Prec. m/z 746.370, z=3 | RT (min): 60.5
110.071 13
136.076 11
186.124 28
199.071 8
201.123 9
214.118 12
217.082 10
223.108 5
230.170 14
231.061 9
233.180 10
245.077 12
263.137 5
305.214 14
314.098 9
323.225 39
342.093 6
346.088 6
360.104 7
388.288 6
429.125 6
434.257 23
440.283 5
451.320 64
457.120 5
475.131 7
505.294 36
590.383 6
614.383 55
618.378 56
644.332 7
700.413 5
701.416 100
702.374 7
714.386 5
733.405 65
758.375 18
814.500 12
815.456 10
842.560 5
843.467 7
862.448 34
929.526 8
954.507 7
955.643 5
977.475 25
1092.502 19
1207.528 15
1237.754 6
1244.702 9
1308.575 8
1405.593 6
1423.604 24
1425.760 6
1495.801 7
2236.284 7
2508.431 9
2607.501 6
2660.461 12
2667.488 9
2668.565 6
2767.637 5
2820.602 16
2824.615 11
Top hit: [+304.2071]-EALDEDDDTDISYK[+304.2071]
Match confidence: 0.99
Modified residues: a TMTpro tag on the N-terminus and a TMTpro tag on K14 | Elemental formula: C83[13C]14H151N17[15N]4O38 | Matched intensity: 66%
Ion assignments:
110.071 13 unknown
136.076 11 Imm-Y
186.124 28 unknown
199.071 8 internal DT-H2O
201.123 9 internal IS
214.118 12 unknown
217.082 10 internal DT
223.108 5 unknown
230.170 14 unknown
231.061 9 internal DD
233.180 10 unknown
245.077 12 internal DE
263.137 5 unknown
305.214 14 whole tag
314.098 9 unknown
323.225 39 unknown
342.093 6 internal DED-H2O
346.088 6 internal DDD
360.104 7 internal DED
388.288 6 unknown
429.125 6 unknown
434.257 23 b1
440.283 5 unknown
451.320 64 y1
457.120 5 unknown
475.131 7 internal DEDD
505.294 36 b2
590.383 6 a3
614.383 55 y2
618.378 56 b3
644.332 7 unknown
700.413 5 unknown
701.416 100 y3
702.374 7 unknown
714.386 5 unknown
733.405 65 b4
758.375 18 unknown
814.500 12 y4
815.456 10 unknown
842.560 5 unknown
843.467 7 unknown
862.448 34 b5
929.526 8 y5
954.507 7 unknown
955.643 5 unknown
977.475 25 b6
1092.502 19 b7
1207.528 15 b8
1237.754 6 unknown
1244.702 9 unknown
1308.575 8 b9
1405.593 6 b10-H2O
1423.604 24 b10
1425.760 6 unknown
1495.801 7 unknown
2236.284 7 unknown
2508.431 9 unknown
2607.501 6 unknown
2660.461 12 unknown
2667.488 9 unknown
2668.565 6 unknown
2767.637 5 unknown
2820.602 16 unknown
2824.615 11 unknown

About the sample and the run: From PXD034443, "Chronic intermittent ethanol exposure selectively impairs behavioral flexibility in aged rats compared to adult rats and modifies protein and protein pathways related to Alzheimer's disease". The sample was obtained from Rattus norvegicus. Conditions of this sample: material: hippocampus; time: aged (70 weeks old at start); tmt mix: ethanol gavage and water gavage rats; fraction: 3. The sample was digested using trypsin. The mass spectrometer was Q Exactive HF.